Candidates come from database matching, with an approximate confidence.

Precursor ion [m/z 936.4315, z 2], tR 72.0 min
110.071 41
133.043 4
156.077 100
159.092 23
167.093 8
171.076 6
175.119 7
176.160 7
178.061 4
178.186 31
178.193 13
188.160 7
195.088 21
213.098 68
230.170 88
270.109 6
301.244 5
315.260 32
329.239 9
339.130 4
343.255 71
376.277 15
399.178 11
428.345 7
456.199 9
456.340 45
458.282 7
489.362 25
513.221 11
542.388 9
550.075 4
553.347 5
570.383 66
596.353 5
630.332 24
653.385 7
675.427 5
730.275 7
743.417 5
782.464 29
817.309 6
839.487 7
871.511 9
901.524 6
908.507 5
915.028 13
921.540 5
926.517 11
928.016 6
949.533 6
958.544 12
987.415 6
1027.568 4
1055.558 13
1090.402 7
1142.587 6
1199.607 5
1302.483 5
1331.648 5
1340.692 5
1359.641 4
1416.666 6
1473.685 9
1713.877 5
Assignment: (+229.16)-LINPDGSESGC(+57.02)GGWGH
Match confidence: 0.99
Monoisotopic mass: 1870.8471 Da
Fragment matches: 156.077 y1; 230.170 intact tag; 343.255 b1; 213.098 y2; 570.383 b3; 456.340 b2; 110.071 H immonium; 315.260 a1; 782.464 b5; 159.092 W immonium; 195.088 y2-18; 1055.558 b8; 399.178 y3; 513.221 y5; 926.517 b7; 542.388 a3; 456.199 y4; 1473.685 b13; 1090.402 y11; 730.275 y7; 839.487 b6; 428.345 a2; 270.109 int(PDG); 817.309 y8; 1416.666 b12; 1142.587 b9; 1302.483 y13; 1331.648 a11; 908.507 b7-18; 1199.607 b10; 1027.568 a8; 1359.641 b11; 133.043 C(cam) immonium

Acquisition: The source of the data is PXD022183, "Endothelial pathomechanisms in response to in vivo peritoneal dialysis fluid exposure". Organism: Homo sapiens. enzyme=trypsin. MS/MS on Q Exactive, fragmentation by HCD.